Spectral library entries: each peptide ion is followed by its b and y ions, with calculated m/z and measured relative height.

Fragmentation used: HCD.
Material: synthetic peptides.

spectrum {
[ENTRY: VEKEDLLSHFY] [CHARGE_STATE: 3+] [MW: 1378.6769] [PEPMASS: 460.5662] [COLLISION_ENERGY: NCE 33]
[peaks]
182.0812/41 = y1;229.1183/19 = b2;301.1450/14 = b5^2
329.1496/45 = y2;333.6659/4 = y5^2;357.2133/6 = b3
466.2085/56 = y3;486.2558/44 = b4;553.2405/100 = y4
576.2902/17 = y9^2;601.2828/60 = b5;640.8115/10 = y10^2
666.3246/54 = y5;714.3668/34 = b6;779.4086/16 = y6
894.4356/16 = y7;914.4829/6 = b8;1023.4782/22 = y8
}

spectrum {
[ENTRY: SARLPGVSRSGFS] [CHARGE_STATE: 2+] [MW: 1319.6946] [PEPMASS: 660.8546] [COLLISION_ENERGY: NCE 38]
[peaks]
106.0499/5 = y1;159.0764/31 = b2;253.1183/7 = y2
315.1775/57 = b3;428.2616/13 = b4;447.2274/14 = y9^2
462.7723/17 = b9^2;503.7694/3 = y10^2;506.2883/2 = b10^2
534.7991/7 = b11^2;553.2729/2 = y5;581.8200/5 = y11^2
582.3358/10 = b6;608.3333/10 = b12^2;617.3386/67 = y12^2
640.3049/6 = y6;681.4042/18 = b7;739.3734/2 = y7
768.4363/5 = b8;796.3948/15 = y8;893.4476/100 = y9
1006.5316/23 = y10
}

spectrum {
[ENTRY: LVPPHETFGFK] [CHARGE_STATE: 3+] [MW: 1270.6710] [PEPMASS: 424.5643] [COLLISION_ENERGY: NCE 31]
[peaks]
147.1128/34 = y1;213.1598/26 = b2;294.1812/11 = y2
351.2027/13 = y3;433.2138/95 = y7^2;481.7402/100 = y8^2
498.2711/12 = y4;530.2665/90 = y9^2;599.3188/21 = y5
728.3614/40 = y6;865.4203/34 = y7;962.4730/41 = y8
}

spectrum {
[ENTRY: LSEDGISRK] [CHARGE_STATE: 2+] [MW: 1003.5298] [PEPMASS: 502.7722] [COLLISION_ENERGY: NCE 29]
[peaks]
147.1128/9 = y1;201.1234/37 = b2;280.6794/5 = y5^2
303.2139/2 = y2;330.1660/2 = b3;338.1928/9 = y6^2
390.2459/19 = y3;402.7141/30 = y7^2;429.7194/2 = b8^2
445.1929/11 = b4;446.2302/100 = y8^2;560.3515/57 = y5
675.3784/56 = y6;804.4210/68 = y7;858.4316/7 = b8
891.4531/71 = y8
}

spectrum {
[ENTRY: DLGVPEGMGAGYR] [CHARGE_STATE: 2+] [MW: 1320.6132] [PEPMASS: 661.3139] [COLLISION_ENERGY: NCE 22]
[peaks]
229.1183/6 = b2;286.1397/36 = b3;385.2082/31 = b4
469.2134/32 = y9^2;518.7477/2 = y10^2;523.2623/2 = y5
547.2584/2 = y11^2;711.3243/2 = y7;937.4196/100 = y9
1093.5095/3 = y11
}

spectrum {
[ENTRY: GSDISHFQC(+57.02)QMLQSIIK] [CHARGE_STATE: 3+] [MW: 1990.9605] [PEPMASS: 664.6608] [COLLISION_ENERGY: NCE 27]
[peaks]
145.0608/21 = b2;147.1128/15 = y1;260.0877/18 = b3
260.1969/15 = y2;351.2314/8 = y6^2;373.1718/8 = b4
373.2809/2 = y3;436.6985/11 = b8^2;460.3130/19 = y4
516.7138/22 = b9^2;560.7963/14 = y9^2;580.7431/37 = b10^2
588.3715/47 = y5;646.2634/19 = b11^2;698.3598/3 = y11^2
701.4556/100 = y6;702.8054/3 = b12^2;744.3311/8 = b7
766.8892/12 = y12^2;810.4053/54 = y13^2;832.4961/81 = y7
866.9473/26 = y14^2;872.3897/39 = b8;924.4608/65 = y15^2
960.5547/28 = y8;1032.4204/12 = b9;1120.5853/16 = y9
1160.4789/15 = b10;1291.5194/9 = b11
}

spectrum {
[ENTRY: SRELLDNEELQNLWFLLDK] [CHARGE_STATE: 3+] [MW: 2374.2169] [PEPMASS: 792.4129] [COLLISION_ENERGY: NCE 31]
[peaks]
147.1128/18 = y1;244.1404/6 = b2;262.1397/59 = y2
373.1830/7 = b3;375.2238/53 = y3;414.7141/3 = b7^2
479.2354/25 = b8^2;486.2671/23 = b4;488.3079/50 = y4
543.7567/17 = b9^2;588.8242/2 = y9^2;599.3511/45 = b5
635.3763/65 = y5;645.3663/2 = y10^2;664.3281/7 = b11^2
714.3781/48 = b6;721.3495/14 = b12^2;777.8915/25 = b13^2
821.4556/91 = y6;828.4210/38 = b7;831.4303/2 = y13^2
870.9312/7 = b14^2;934.5397/29 = y7;944.4654/4 = b15^2
945.4858/3 = y15^2;957.4636/47 = b8;1048.5826/54 = y8
1086.5062/100 = b9;1176.6411/32 = y9;1199.5902/25 = b10
1289.7252/14 = y10;1327.6488/9 = b11;1418.7678/5 = y11
1441.6918/5 = b12;1554.7759/3 = b13
}

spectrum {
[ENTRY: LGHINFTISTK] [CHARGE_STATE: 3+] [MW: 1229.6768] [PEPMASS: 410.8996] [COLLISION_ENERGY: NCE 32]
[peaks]
147.1128/48 = y1;171.1128/5 = b2;248.1605/48 = y2
268.1530/5 = b5^2;308.1717/63 = b3;335.1925/100 = y3
421.2558/17 = b4;448.2766/61 = y4;535.2987/34 = b5
549.3243/29 = y5;559.3036/7 = y10^2;682.3671/15 = b6
696.3926/5 = y6;810.4356/5 = y7;923.5197/10 = y8
}

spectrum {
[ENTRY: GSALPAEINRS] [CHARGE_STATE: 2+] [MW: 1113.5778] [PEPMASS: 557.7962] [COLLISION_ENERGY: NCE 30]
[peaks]
106.0499/1 = y1;216.0979/15 = b3;329.1819/8 = b4
376.1939/2 = y3;393.7089/38 = y7^2;450.2509/4 = y8^2
489.2780/5 = y4;618.3206/6 = y5;689.3577/7 = y6
786.4105/100 = y7;899.4945/2 = y8
}

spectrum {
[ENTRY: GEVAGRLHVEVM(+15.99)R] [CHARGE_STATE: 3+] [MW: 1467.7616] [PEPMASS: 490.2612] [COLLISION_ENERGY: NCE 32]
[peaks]
175.1190/7 = y1;187.0713/47 = b2;286.1397/13 = b3
393.7000/3 = y6^2;410.7249/10 = b8^2;421.2228/7 = y3
550.2654/13 = y4;556.8033/26 = y9^2;570.2994/2 = b6
592.3218/100 = y10^2;641.8561/56 = y11^2;649.3338/10 = y5
683.3835/6 = b7;820.4424/8 = b8
}

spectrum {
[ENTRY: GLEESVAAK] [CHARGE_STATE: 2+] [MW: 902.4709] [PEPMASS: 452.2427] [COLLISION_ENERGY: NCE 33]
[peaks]
147.1128/35 = y1;171.1128/48 = b2;218.1499/37 = y2
238.1474/1 = y5^2;289.1870/73 = y3;300.1554/5 = b3
388.2554/15 = y4;475.2875/50 = y5;516.2300/5 = b5
604.3301/53 = y6;733.3727/100 = y7
}